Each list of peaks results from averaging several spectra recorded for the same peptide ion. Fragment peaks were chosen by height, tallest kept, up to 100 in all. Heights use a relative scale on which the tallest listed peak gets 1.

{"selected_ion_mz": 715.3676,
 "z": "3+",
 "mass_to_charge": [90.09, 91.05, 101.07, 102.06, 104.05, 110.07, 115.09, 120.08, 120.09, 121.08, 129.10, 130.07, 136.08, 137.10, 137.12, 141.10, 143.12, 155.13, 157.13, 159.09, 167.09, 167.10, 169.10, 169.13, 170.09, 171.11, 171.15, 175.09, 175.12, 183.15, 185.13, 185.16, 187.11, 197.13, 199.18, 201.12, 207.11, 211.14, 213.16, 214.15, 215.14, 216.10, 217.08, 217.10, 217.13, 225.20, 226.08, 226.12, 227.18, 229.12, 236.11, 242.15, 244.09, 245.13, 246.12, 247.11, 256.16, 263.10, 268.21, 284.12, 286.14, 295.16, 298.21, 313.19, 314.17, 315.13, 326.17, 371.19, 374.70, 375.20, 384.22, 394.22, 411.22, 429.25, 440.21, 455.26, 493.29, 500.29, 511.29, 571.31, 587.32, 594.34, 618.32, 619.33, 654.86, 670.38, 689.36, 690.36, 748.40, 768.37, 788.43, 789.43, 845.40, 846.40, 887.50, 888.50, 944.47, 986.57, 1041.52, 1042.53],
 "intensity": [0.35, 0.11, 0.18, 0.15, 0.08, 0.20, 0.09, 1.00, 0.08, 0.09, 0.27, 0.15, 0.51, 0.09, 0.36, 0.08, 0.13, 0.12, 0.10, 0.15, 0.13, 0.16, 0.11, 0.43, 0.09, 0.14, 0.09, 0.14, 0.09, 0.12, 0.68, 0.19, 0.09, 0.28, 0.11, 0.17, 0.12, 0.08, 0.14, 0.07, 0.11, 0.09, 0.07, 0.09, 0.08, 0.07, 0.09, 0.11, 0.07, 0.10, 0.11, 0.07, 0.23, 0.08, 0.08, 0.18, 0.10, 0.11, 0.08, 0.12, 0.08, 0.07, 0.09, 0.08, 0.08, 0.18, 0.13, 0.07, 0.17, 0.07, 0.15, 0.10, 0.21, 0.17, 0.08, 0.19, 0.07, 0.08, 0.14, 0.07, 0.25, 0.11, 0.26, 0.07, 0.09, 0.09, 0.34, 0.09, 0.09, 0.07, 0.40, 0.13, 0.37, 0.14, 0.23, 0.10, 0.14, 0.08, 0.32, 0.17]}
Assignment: DFNEALVH[+57.0215]QVVVAYAAGAR[+57.0215] (probable)
Elemental formula: C95H146N28O29 | Calculated monoisotopic mass: 2143.0811 Da | Cleavages seen: 1 of 18 | Protein match: Large ribosomal subunit protein uL4 (rplD, P60723) | Position in protein: 22-40 | Species: Escherichia coli
Fragment matches: 120.08 is imm(F) | 136.08 is imm(Y) | 215.14 is y1-NH3 | 263.10 is b2 | 286.14 is y2-NH3

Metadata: The sample material stems from Escherichia coli. Fragmentation was done with HCD. Fragments were measured at unit resolution, so match them within 0.5 m/z.